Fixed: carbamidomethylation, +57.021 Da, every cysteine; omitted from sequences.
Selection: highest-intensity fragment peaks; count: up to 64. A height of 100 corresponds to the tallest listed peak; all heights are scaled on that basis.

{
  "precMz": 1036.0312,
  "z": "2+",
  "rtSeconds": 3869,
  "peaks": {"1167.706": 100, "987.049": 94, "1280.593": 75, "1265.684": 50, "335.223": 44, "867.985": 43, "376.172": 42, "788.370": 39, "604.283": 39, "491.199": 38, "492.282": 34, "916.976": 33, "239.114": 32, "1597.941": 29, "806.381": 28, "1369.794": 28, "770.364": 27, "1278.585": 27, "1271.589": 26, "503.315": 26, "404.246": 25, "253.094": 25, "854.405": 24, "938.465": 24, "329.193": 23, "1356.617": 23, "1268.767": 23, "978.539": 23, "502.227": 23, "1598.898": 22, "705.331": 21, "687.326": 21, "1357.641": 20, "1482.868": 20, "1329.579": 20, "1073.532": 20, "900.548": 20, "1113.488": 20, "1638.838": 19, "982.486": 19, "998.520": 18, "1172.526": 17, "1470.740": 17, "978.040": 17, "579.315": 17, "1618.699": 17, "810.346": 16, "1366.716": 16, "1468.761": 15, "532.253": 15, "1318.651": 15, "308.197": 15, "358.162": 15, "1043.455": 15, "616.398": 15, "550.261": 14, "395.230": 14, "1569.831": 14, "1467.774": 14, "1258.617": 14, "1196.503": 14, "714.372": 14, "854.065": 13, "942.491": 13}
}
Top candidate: THHDLTTPAVGGAVLVS(ph)PSK(+4) (confidence 0.98)
Theoretical neutral mass: 2070.0449 Da | Intensity explained: 55% | Bond coverage: 11 of 19 | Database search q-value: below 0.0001
Marked peaks: 1167.71 -> y13-H3PO4+, 987.05 -> parent-H3PO4++, 1265.68 -> y13+, 335.22 -> y3+, 867.99 -> y18-H3PO4++, 376.17 -> b3+, 788.37 -> b7-H2O+, 604.28 -> b5+, 491.20 -> b4+, 916.98 -> y18++, 239.11 -> b2+, 806.38 -> b7+, 1369.79 -> y15-H3PO4+, 503.32 -> y5-H3PO4+, 404.25 -> y4-H3PO4+, 253.09 -> int HD, 705.33 -> b6+, 687.33 -> b6-H2O+, 1482.87 -> y16-H3PO4+, 1073.53 -> b10+, 900.55 -> y10-H3PO4+, 998.52 -> y10+, 1366.72 -> y14+, 358.16 -> b3-H2O+, 616.40 -> y6-H3PO4+, 1569.83 -> b16+, 1467.77 -> y15+, 1258.62 -> b13+, 714.37 -> y6+

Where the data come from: The sample material stems from Homo sapiens. Experimental condition: strain: Jurkat (CD22BBz CAR clone) co-incubated with NALM6; material: cells; time: 15 min co-incubation; extract: phosphopeptides (TiO2 and Fe-NTA enrichment); fraction: high pH fraction 5. The peptides come from proteins digested with trypsin. Which instrument and fragmentation? Q Exactive HF-X and HCD.